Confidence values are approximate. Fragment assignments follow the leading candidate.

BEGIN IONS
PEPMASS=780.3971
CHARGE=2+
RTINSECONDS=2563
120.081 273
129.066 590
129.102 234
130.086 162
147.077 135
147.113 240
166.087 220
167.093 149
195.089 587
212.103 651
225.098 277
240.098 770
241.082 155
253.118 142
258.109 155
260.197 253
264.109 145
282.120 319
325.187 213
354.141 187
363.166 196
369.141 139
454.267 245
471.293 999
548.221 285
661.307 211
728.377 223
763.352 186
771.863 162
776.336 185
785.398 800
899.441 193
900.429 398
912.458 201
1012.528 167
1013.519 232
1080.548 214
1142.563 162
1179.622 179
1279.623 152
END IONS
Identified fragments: 120.081 -> immonium F | 166.087 -> y1 | 253.118 -> y2 | 363.166 -> y3-18 | 912.458 -> b9 | 1080.548 -> b11 | 1179.622 -> b12
Proposed sequence: KPVDWGAASPAVQSF (high, 90%)
Calculated mass: 1558.7780 Da
From protein: Gamma-crystallin S (CRYGS, P06504)
Protein positions: 159-173
Neutral mass: 1558.780 Da

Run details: The sample analysed here came from Bos taurus. Digestion: trypsin. The peptide ions were fragmented by HCD; the mass spectrometer was Q Exactive Plus.